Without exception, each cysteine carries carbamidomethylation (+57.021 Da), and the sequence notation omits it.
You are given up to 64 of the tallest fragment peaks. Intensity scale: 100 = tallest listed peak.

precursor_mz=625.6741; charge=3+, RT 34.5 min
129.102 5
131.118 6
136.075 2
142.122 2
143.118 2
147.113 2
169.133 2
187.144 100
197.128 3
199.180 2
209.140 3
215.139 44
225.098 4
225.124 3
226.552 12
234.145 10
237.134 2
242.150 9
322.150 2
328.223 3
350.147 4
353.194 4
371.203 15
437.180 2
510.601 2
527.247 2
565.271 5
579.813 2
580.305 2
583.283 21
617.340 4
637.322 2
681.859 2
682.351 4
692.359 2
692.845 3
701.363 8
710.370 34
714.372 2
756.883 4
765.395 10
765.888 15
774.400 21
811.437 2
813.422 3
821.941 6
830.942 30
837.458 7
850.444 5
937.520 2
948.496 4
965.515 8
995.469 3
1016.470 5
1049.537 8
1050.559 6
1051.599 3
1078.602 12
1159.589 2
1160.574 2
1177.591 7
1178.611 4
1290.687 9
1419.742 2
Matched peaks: a2 (187.144), b2 (215.139), y13^2+ (710.370), y15^2+ (830.942), y14^2+ (774.400), y5 (583.283), y14-NH3^2+ (765.888), y3 (371.203), y14-H2O^2+ (765.395), y2 (234.145), internal IQ (242.150), y13-H2O^2+ (701.363), y15-H2O^2+ (821.941), y5-H2O (565.271), y8 (850.444), y1-H2O (129.102), y3-H2O (353.194), internal HS (225.098), y6 (682.351), y11^2+ (617.340), internal PDH (350.147), b2-H2O (197.128), b3 (328.223), y12^2+ (681.859), internal PDHS (437.180), y13 (1419.742), y1 (147.113)
Possible identities:
1. TIIQGELNRPAVPDHSK, probability 99%
Elemental formula: C81H135N25O26
Calculated monoisotopic mass: 1874.0010 Da
Error: -0.3 ppm
Matched intensity: 72%
Bond coverage: 11 of 16
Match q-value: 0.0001
From protein: 4Fe-4S ferredoxin-type domain-containing protein (Ferpe_1632, H9UDU8)
Protein positions: 29-45
Precursor neutral mass: 1874.000 Da

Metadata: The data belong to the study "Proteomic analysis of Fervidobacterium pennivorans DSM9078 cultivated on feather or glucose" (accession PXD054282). Sample organism: Fervidobacterium pennivorans DSM 9078. Sample details: strain: DSM 9078; genome: CP003260. The peptides come from proteins digested with trypsin. Acquired on Orbitrap Exploris 480.